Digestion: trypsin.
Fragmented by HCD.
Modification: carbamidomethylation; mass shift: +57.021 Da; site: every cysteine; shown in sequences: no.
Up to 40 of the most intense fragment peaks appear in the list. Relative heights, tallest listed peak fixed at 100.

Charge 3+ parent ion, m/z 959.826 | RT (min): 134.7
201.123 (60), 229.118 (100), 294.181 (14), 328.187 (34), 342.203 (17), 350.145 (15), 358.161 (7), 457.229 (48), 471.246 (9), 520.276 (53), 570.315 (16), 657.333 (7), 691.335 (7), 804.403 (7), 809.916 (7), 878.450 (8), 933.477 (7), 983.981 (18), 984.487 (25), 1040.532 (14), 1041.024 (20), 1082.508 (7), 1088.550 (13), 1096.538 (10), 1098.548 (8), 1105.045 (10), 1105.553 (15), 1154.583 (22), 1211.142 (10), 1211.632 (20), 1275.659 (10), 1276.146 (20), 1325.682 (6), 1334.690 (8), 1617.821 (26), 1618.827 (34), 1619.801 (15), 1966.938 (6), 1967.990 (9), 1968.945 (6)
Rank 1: DLVEIVELPDHPWFVGVQFHPEFK, very strong
Calculated mass: 2876.4538 Da; Explained intensity: 79%; Backbone bonds with an ion: 14 of 23; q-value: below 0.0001; Protein match: CTP synthase (pyrG, Q6MPP0); Stretches of unproven order: D1-L2, P9-H11, P12-W13, F14-V15, G16-Q18, P21-E22, F23-K24
Fragment ions: 201.12 is a2; 229.12 is b2; 294.18 is y2; 328.19 is b3; 342.20 is internal LVE; 350.15 is internal PDH; 457.23 is b4; 471.25 is internal EIVE; 520.28 is y4; 570.32 is b5; 657.33 is y5; 804.40 is y6; 983.98 is y16^2; 984.49 is y16^2 13C; 1040.53 is y17^2; 1088.55 is y9; 1096.54 is y18-NH3^2; 1105.05 is y18^2; 1105.55 is y18^2 13C; 1154.58 is y19^2; 1275.66 is y21^2; 1334.69 is y11; 1617.82 is y13; 1618.83 is y13 13C; 1966.94 is y16